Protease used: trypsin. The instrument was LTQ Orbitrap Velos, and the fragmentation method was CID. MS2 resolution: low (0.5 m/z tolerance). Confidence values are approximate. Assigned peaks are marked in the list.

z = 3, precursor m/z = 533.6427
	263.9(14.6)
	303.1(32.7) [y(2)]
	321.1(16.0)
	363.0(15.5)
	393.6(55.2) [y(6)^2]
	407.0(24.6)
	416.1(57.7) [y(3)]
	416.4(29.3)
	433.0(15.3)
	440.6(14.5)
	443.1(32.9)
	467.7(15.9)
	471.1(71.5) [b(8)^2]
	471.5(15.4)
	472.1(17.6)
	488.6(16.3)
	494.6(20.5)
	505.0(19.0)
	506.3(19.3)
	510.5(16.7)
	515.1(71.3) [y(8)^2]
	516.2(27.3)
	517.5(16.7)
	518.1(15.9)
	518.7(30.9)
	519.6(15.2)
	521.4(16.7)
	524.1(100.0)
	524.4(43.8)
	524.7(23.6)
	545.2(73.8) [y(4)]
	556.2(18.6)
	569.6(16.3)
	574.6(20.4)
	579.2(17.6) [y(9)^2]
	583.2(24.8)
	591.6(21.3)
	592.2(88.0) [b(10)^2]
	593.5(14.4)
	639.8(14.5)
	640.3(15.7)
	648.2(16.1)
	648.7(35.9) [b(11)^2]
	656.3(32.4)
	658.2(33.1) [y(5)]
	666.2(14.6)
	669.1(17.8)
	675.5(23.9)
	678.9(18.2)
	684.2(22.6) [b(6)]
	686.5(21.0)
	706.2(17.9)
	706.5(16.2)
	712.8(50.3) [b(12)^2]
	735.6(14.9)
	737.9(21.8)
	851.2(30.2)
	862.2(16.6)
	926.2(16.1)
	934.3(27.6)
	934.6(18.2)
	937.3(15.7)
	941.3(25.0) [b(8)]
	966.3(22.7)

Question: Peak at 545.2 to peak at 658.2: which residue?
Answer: Difference 113.0, in line with leucine or isoleucine (L/I) (residue mass 113.1).

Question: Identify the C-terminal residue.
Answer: Arginine, i.e. R.

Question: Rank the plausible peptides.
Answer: KLSLEIEQLELQR 99%